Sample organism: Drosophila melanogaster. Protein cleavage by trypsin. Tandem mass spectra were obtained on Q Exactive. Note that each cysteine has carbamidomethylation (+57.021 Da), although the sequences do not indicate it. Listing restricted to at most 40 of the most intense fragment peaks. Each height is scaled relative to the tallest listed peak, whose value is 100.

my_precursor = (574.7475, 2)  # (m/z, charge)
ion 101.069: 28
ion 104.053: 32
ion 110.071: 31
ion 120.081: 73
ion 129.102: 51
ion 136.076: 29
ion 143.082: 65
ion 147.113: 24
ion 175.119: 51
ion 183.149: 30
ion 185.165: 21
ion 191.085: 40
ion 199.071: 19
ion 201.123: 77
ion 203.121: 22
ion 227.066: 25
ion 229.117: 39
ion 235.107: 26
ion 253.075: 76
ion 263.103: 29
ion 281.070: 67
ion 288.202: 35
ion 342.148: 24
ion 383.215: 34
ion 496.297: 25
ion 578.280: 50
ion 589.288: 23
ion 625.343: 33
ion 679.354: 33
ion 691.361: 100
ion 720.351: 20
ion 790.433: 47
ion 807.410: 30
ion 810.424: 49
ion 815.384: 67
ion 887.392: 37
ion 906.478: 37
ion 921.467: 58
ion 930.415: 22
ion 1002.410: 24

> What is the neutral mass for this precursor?
1147.480 Da, i.e. (m/z − 1.00728) × 2.

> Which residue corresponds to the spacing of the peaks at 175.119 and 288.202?
Observed difference: 113.083. Matching residue: leucine or isoleucine (L/I). Residue mass: 113.084.

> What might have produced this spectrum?
1. SMDPEADDLR (0.99)

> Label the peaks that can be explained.
y1 175.12, y2 288.20, y5 589.29, y7 815.38, y8 930.42, a2 191.09, imm. M 104.05

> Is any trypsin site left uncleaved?
No.

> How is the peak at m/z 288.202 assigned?
m/z 288.202 represents y2, namely the last 2 residues (LR), charge 1+.